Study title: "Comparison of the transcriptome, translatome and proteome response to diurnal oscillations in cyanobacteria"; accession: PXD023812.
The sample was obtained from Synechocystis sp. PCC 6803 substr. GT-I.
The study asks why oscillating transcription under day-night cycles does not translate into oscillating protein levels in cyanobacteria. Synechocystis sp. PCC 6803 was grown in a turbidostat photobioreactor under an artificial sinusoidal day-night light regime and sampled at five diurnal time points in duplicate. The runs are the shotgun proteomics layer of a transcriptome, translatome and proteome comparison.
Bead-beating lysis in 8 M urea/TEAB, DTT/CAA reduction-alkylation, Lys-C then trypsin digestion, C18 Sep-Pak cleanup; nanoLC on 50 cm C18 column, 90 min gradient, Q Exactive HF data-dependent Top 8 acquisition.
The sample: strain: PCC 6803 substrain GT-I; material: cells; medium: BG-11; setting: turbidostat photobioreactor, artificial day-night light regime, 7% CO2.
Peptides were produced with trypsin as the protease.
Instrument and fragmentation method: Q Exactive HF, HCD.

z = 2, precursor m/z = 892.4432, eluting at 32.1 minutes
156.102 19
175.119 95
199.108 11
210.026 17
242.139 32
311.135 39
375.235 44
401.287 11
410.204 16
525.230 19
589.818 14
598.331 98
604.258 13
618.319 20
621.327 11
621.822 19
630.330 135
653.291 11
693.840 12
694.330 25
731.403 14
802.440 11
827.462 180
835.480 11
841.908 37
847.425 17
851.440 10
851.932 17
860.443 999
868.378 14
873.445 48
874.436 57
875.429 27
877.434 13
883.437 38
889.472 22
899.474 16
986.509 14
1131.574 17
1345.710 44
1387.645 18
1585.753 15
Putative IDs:
#1 (pyro)-QAQVDQQSPEVLM(ox)RR (prob. 90%)
Mods: cyclisation to pyroglutamate on the N-terminus and oxidation on M13
Error: +2.0 ppm
Explained intensity: 66%
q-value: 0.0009
Protein match: Slr1276 protein (slr1276, P74188)
Location: 76-90
Neutral mass: 1782.872 Da
Peak assignments: 175.119 -> y1, 630.330 -> y10++, 311.135 -> b3, 410.204 -> b4, 525.230 -> b5, 653.291 -> b6, 868.378 -> b8, 899.474 -> y7-NH3, 986.509 -> y8-NH3, 598.331 -> y10-CH4SO++, 621.327 -> y10-H2O++, 621.822 -> y10-NH3++, 860.443 -> parent-CH4SO++, 883.437 -> parent-H2O++